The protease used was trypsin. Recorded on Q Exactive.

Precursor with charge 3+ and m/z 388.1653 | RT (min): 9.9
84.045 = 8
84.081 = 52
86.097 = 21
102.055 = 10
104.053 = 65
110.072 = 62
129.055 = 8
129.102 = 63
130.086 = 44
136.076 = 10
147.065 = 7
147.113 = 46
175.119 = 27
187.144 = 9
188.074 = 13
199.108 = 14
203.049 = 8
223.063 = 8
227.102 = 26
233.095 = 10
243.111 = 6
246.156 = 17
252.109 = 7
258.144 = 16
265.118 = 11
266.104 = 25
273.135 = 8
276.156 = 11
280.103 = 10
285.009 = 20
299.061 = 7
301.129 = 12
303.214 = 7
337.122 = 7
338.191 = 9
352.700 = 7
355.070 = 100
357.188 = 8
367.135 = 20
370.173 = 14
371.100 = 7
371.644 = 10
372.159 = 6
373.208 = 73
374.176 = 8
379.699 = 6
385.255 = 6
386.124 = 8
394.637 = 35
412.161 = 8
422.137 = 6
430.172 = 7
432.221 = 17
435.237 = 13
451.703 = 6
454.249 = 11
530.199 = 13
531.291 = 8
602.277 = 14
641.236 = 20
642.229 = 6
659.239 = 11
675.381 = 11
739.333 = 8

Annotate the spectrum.
imm E-H2O 84.045, imm K-NH3 84.081, imm E 102.055, imm M 104.053, imm H 110.072, y1-H2O 129.102, y1-NH3 130.086, imm Y 136.076, y1 147.113, a2 233.095, y2-H2O 258.144, y2 276.156, HND internal 367.135, y6 2+ 370.173, y3 373.208, EYH-H2O internal 412.161, EYH internal 430.172, y7 2+ 451.703, YHND internal 530.199, y5 602.277, y6 739.333

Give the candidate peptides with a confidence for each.
MEYHNDPEK, probability 99%

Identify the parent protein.
Acyl-CoA synthetase, long-chain fatty acid:CoA ligase (FRAAL1640, Q0RQ81), residues 371 to 379.

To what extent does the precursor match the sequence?
theoretical_mz=388.1660; error=-1.7 ppm.

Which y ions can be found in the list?
y1, y2, y3, y5, y6 and y7.

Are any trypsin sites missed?
Missed sites: 0.